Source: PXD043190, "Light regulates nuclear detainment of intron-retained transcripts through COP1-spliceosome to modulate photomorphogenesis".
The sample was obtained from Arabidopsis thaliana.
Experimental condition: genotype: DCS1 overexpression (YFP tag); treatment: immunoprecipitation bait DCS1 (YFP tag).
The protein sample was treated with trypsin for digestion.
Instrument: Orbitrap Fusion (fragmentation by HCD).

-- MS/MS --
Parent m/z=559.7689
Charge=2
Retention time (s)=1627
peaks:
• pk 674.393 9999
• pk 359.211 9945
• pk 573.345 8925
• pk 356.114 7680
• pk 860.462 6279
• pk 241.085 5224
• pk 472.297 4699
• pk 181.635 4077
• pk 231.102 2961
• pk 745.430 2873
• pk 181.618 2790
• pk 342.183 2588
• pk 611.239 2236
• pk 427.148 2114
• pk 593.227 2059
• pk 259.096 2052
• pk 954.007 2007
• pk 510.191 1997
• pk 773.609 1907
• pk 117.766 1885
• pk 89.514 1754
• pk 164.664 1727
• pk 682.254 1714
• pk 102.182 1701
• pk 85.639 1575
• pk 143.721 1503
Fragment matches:
  359.211 y3
  472.297 y4
  573.345 y5
  674.393 y6
  745.430 y7
  860.462 y8
  259.096 b2
  342.183 y3-NH3
  241.085 b2-H2O
  356.114 b3-H2O
  427.148 b4-H2O
  231.102 a2
Hits: {"EEDATTLPSR": "99%"}
Modified residues: none
Explained intensity: 69%
Backbone bonds with an ion: 6 of 9
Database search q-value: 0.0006